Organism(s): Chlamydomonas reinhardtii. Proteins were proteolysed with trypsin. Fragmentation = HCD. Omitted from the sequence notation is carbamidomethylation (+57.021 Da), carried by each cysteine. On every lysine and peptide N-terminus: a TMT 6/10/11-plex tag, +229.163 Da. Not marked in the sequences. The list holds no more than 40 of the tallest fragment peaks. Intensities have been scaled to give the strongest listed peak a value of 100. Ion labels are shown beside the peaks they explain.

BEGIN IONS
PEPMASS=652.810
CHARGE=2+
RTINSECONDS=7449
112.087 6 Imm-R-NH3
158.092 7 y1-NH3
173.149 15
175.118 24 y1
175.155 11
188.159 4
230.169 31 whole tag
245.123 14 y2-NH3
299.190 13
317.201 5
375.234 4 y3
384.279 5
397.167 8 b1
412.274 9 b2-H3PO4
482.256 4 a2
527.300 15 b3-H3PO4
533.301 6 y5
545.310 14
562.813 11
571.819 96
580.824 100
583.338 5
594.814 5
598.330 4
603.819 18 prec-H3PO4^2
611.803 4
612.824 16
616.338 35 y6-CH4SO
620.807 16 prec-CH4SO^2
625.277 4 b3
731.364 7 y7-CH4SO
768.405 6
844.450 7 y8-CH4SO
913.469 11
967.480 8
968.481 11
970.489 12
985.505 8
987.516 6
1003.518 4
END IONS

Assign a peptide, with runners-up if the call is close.
S[Phospho]IDM[Oxidation]GTLSR [near certain, 99%]